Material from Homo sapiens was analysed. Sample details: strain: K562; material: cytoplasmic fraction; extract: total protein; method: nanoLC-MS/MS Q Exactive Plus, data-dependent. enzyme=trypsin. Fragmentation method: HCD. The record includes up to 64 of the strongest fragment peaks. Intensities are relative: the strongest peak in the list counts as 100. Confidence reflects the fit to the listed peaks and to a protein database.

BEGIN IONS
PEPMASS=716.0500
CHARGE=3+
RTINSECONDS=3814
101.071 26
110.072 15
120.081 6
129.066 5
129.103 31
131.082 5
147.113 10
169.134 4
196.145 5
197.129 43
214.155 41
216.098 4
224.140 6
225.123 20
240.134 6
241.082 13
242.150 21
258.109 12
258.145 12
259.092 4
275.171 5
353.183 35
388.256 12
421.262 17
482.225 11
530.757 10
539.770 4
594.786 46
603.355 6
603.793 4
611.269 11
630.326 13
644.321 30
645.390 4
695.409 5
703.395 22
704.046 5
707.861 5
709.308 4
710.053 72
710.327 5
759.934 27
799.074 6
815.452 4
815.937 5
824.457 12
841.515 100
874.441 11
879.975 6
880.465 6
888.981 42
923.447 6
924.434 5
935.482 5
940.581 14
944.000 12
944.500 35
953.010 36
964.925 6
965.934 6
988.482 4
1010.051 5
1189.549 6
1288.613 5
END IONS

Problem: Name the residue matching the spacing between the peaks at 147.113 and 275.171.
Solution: The residue matching the gap of 128.058 is glutamine (Q), residue mass 128.059.

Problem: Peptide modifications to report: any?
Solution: None.

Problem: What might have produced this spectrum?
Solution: QLQEELAEHQVPVEKLQK
Estimated probability: 0.90

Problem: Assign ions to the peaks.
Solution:
101.071,a1
110.072,Imm-H
129.103,y1-H2O
147.113,y1
169.134,int(VP-CO)
197.129,int(VP)
214.155,a2
224.140,b2-H2O
225.123,b2-NH3
241.082,int(EE-H2O)
242.150,b2
258.109,int(QE)
258.145,y2-NH3
259.092,int(EE)
275.171,y2
353.183,b3-NH3
388.256,y3
421.262,y7^2+
482.225,b4-NH3
530.757,b9-H2O^2+
594.786,b10-H2O^2+
603.355,y10^2+
603.793,b10^2+
611.269,b5-NH3
644.321,b11-H2O^2+
645.390,y5
695.409,int(PVEKLQ)
703.395,y12^2+
710.053,p-H2O^3+
759.934,y13^2+
815.452,y14-H2O^2+
815.937,y14-NH3^2+
824.457,y14^2+
841.515,y7
879.975,y15-H2O^2+
880.465,y15-NH3^2+
888.981,y15^2+
923.447,b8-H2O
924.434,b8-NH3
940.581,y8
944.000,y16-H2O^2+
944.500,y16-NH3^2+
953.010,y16^2+
1189.549,b10-NH3
1288.613,b11-NH3